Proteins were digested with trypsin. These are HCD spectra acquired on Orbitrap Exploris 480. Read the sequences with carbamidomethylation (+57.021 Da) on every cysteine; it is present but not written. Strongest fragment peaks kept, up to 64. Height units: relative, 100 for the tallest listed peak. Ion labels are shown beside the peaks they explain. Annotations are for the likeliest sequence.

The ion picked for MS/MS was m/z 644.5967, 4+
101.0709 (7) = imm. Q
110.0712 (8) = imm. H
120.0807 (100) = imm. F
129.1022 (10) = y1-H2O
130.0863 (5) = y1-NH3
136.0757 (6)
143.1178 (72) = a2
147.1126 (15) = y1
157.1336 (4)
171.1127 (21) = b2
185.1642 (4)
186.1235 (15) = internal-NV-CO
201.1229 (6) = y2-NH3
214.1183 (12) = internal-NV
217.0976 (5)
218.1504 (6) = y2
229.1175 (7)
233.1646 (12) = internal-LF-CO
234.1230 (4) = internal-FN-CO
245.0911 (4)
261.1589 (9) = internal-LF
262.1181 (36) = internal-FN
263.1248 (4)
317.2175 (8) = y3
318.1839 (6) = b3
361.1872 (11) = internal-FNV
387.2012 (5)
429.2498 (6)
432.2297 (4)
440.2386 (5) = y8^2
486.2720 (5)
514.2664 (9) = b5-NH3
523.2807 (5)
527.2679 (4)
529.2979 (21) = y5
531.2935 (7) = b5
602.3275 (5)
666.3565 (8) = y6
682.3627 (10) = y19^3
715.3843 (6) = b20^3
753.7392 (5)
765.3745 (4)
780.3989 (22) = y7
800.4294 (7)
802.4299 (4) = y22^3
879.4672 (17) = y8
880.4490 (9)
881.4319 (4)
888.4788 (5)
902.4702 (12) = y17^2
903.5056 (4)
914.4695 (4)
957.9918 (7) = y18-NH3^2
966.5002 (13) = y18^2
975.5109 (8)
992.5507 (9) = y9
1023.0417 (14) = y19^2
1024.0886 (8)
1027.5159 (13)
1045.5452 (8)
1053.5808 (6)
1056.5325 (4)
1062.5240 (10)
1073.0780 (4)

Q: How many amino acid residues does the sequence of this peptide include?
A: Number of residues: 24.

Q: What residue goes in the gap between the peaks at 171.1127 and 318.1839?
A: The residue mass of phenylalanine (F) is 147.0684, which matches the gap of 147.0712.

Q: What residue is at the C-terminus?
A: Lysine, i.e. K.

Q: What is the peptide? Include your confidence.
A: GLFNVIQGDRDTGPLLVNHPDVAK
Estimated probability: 99%
Next best: nothing close

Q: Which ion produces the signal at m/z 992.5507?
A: m/z 992.5507 is y9: the last 9 residues (LVNHPDVAK), charge 1+.